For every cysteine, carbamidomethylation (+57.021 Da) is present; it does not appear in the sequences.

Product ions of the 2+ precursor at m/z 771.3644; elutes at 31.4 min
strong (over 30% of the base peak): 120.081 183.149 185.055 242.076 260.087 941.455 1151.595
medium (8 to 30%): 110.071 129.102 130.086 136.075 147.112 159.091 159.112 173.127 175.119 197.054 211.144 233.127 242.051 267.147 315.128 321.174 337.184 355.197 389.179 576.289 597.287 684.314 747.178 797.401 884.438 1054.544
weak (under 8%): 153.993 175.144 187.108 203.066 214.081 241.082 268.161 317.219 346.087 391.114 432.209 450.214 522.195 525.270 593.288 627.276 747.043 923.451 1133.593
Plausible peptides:
- DSGMPLGSLSFESSK (prob. 99%)
Modifications: none
Chemical formula: C65H104N16O25S
Calculated monoisotopic mass: 1540.7079 Da
Precursor error: +4.1 ppm
Intensity explained: 72%
Cleavages seen: 12 of 14
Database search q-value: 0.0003
Interpreted peaks: 120.081 -> immonium F, 129.102 -> y1-H2O, 130.086 -> y1-NH3, 147.112 -> y1, 183.149 -> internal PL-CO, 185.055 -> b2-H2O, 203.066 -> b2, 211.144 -> internal PL, 242.076 -> b3-H2O, 260.087 -> b3, 321.174 -> y3, 355.197 -> internal PLGS, 432.209 -> y4-H2O, 450.214 -> y4, 597.287 -> y5, 684.314 -> y6, 797.401 -> y7, 884.438 -> y8, 923.451 -> y9-H2O, 941.455 -> y9, 1054.544 -> y10, 1133.593 -> y11-H2O, 1151.595 -> y11

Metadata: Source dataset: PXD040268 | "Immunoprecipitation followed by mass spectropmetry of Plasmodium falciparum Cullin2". This one is from Plasmodium falciparum 3D7. Sample conditions: material: asexual blood-stage parasites (saponin-isolated); genotype: PfCullin-2-cDDHA knock-in (HA-tagged); treatment: bait PfCullin-2-HA; extract: anti-HA immunoprecipitate. Peptides were produced with trypsin as the protease. Which instrument and fragmentation? Q Exactive HF and HCD.